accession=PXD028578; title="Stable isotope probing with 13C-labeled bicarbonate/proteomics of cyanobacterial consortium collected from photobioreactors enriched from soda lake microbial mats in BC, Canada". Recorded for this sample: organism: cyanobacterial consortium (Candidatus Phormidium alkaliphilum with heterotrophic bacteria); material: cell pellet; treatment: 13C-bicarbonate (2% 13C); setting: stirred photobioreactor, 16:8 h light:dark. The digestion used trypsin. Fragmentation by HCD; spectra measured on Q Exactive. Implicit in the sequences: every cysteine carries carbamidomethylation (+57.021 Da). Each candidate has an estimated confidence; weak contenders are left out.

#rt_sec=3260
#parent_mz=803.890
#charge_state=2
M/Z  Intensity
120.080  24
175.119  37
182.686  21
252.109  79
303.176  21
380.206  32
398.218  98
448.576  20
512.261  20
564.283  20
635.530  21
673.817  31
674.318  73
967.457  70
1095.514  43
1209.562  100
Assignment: FIHNQSTNTFNQR [99%]
Modified residues: none
Molecular formula: C69H103N23O22
Theoretical neutral mass: 1605.7648 Da
Intensity explained: 81%
Cleavages seen: 7 of 12
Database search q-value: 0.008
Observed mass: 1605.765 Da
Interpreted peaks:
mz,ion
120.080,F immonium
175.119,y1
252.109,int HN
303.176,y2
380.206,b3-H2O
398.218,b3
512.261,b4
564.283,y4
673.817,y11 2+
967.457,y8
1095.514,y9
1209.562,y10